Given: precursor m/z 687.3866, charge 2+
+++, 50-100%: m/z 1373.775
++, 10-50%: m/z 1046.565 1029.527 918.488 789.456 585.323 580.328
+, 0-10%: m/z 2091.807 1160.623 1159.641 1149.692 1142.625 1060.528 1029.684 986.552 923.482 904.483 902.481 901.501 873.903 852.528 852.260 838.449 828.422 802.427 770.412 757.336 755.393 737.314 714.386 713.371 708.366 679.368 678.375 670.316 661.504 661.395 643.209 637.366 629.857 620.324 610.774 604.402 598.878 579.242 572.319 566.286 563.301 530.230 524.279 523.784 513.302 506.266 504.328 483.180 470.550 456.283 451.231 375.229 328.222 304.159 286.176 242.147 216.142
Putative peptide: TLLQEQGTKTVR
Confidence: 0.99
Modifications: none; Error: -6.4 ppm; Explained intensity: 70%; Bond coverage: 7 of 11; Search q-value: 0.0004; Measured neutral mass: 1372.759 Da
Marked peaks:
242.15	internal LQ
328.22	b3
375.23	y3
456.28	b4
523.78	y9^2+
580.33	y10^2+
585.32	b5
661.40	y6
678.38	precursor-18^2+
713.37	b6
770.41	b7
789.46	y7
918.49	y8
1029.53	y9-17
1046.57	y9
1142.63	y10-17
1159.64	y10
1373.78	precursor

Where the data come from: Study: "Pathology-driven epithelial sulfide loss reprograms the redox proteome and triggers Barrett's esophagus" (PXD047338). In terms of species, the sample is from Homo sapiens. Experimental condition: material: esophageal biopsy. The peptides come from proteins digested with trypsin. Spectra from timsTOF Pro 2.